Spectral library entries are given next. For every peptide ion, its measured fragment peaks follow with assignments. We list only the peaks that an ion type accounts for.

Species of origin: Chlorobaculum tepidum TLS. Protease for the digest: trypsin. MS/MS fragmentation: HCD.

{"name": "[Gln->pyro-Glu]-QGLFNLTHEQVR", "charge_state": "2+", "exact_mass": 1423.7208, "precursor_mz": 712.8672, "mz": [200.139,215.139,228.134,234.124,254.149,258.108,262.118,274.187,282.145,357.178,375.203,385.200,401.218,402.246,429.213,490.251,498.764,531.288,543.256,563.786,572.298,651.320,656.340,668.347,703.860,704.355,740.364,751.386,752.369,769.394,882.477,979.496,996.521,1023.480,1151.548,1233.578], "RelativeIntensity": [70,75,112,42,76,69,234,87,42,46,43,51,163,140,137,43,111,250,174,55,153,68,197,672,68,234,41,43,41,1000,426,101,456,58,77,50], "ann": ["int. NL-CO","int. LT","int. NL","int. FN-CO","a3","int. EQ","int. FN","y2","b3","int. EQV","int. LFN","y6++","a4","y3","b4","y8-NH3++","y8++","y4","b5","y9-NH3++","y9++","y5-NH3","b6","y5","p-H2O++","p-NH3++","b7-NH3","y6-H2O","y6-NH3","y6","y7","y8-NH3","y8","b9","b10","b11-NH3"]}
Confidence: 0.99

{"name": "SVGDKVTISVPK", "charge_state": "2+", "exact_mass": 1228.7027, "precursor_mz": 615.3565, "mz": [187.107,226.155,244.129,244.165,301.151,343.234,400.220,430.266,487.251,522.308,568.309,586.320,644.398,687.367,743.464,782.440,800.453,869.473,887.485,968.540,986.553,1043.609], "RelativeIntensity": [95,195,49,1000,33,36,67,51,55,83,50,147,103,61,74,77,134,64,83,50,84,140], "ann": ["b2","y2-H2O","b3","y2","int. GDK","y3","int. VGDK","y4","b5","y10++","b6-H2O","b6","y6","b7","y7","b8-H2O","b8","b9-H2O","b9","b10-H2O","b10","y10"]}
Confidence: 0.99

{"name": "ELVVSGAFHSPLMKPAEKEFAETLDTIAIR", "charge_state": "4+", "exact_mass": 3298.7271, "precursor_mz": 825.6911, "mz": [183.149,185.165,187.107,211.144,213.159,215.139,216.097,225.098,225.123,243.134,260.143,285.134,288.203,298.140,298.176,315.166,324.192,342.202,359.240,426.234,470.279,573.372,688.399,753.910,801.482,902.472,902.529,902.979,953.829,1013.566,1031.573,1102.609,1137.110,1137.611,1180.629,1249.675,1360.704,1378.719,1506.812,1803.949], "RelativeIntensity": [90,115,68,142,93,1000,67,144,168,824,105,76,80,112,81,82,177,258,122,117,69,445,369,70,234,103,246,155,174,63,373,518,221,369,151,611,95,343,107,272], "ann": ["int. PL-CO","int. LV-CO","int. VS","int. PL","int. LV","a2","int. SGA","int. HS","b2-H2O","b2","int. MK","int. FH","y2","int. PAE","int. SPL","int. VSGA","b3-H2O","b3","y3","int. KPAE","int. PLMK","y5","y6","y13++","y7","y16++","y8","y16++ M+1","y26+++","y9-H2O","y9","y10","y20++","y20++ M+1","y21++","y11","y12-H2O","y12","y13","y16"]}
Confidence: 0.99

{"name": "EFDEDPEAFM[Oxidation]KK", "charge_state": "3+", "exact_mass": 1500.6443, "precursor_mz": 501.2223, "mz": [249.123,259.108,275.208,342.093,360.104,374.135,401.726,422.244,433.725,491.239,505.313,546.755,555.761,569.312,576.351,640.348,705.392,769.391,802.443,866.442,917.471,981.471], "RelativeIntensity": [277,266,96,99,122,73,214,96,1000,158,70,68,69,125,164,371,101,174,272,412,66,90], "ann": ["a2","b2-H2O","y2","int. DED-H2O","int. DED","b3-H2O","y7-CH4SO++","y3","y7++","y8++","y4-CH4SO","y9-H2O++","y9++","y4","y5-CH4SO","y5","y6-CH4SO","y6","y7-CH4SO","y7","y8-CH4SO","y8"]}
Confidence: 0.99